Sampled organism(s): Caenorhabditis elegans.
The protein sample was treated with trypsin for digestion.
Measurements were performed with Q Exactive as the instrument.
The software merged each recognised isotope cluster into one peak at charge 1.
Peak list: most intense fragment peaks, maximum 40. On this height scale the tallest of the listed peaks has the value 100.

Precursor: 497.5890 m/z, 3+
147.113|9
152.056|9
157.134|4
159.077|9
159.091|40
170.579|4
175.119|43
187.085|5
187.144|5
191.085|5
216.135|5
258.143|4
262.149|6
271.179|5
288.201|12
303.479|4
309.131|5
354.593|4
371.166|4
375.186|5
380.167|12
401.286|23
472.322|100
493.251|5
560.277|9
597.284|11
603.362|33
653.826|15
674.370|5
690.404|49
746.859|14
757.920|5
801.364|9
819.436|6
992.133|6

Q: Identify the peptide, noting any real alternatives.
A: KSPETEESMALLR (prob. 99%)

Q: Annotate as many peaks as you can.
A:
* 175.119 = y1
* 288.201 = y2
* 401.286 = y3
* 472.322 = y4
* 603.362 = y5
* 819.436 = y7
* 216.135 = b2
* 801.364 = b7
* 271.179 = y2-NH3

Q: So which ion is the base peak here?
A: m/z 472.322 corresponds to y4, i.e. the last 4 residues (ALLR), charge 1+.

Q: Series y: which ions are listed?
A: y1, y2, y3, y4, y5 and y7.